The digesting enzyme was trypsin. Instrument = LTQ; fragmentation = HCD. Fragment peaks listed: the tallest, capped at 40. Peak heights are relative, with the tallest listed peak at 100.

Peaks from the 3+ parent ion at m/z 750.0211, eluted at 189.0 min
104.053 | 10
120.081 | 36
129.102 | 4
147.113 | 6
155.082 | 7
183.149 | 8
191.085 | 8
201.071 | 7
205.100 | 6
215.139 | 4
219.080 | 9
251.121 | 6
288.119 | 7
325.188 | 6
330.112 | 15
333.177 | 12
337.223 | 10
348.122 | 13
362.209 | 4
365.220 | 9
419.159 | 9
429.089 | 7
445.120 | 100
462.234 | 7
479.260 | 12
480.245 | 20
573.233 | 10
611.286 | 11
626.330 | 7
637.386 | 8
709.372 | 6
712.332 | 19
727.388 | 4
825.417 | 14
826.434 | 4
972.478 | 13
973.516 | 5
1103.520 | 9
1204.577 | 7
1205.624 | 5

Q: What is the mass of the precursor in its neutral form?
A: The m/z less the proton mass (1.00728), all multiplied by 3, is 2247.041 Da.

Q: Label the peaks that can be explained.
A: 147.113 [y1]; 333.177 [y3]; 480.245 [y4]; 611.286 [y5]; 712.332 [y6]; 825.417 [y7]; 972.478 [y8]; 1103.520 [y9]; 1204.577 [y10]; 219.080 [b2]; 348.122 [b3]; 419.159 [b4]; 573.233 [b6]; 129.102 [y1-H2O]; 462.234 [y4-H2O]; 201.071 [b2-H2O]; 330.112 [b3-H2O]; 191.085 [a2]; 155.082 [int PG]; 215.139 [int LT]; 288.119 [int SEA]; 325.188 [int PIN]; 362.209 [int FLT]; 365.220 [int PGPI]; 479.260 [int PGPIN]; 626.330 [int PGPINF]; 104.053 [imm. M]; 120.081 [imm. F]

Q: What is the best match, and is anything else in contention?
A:
1) MSEAPGPINFTMFLTMFGEK 99%

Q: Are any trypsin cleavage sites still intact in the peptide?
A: No.

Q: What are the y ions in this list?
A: y1, y3, y4, y5, y6, y7, y8, y9 and y10.

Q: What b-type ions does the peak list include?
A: b2, b3, b4 and b6.

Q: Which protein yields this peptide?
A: Myosin regulatory light polypeptide 9 (MYL9, P24844), residues 74 to 93.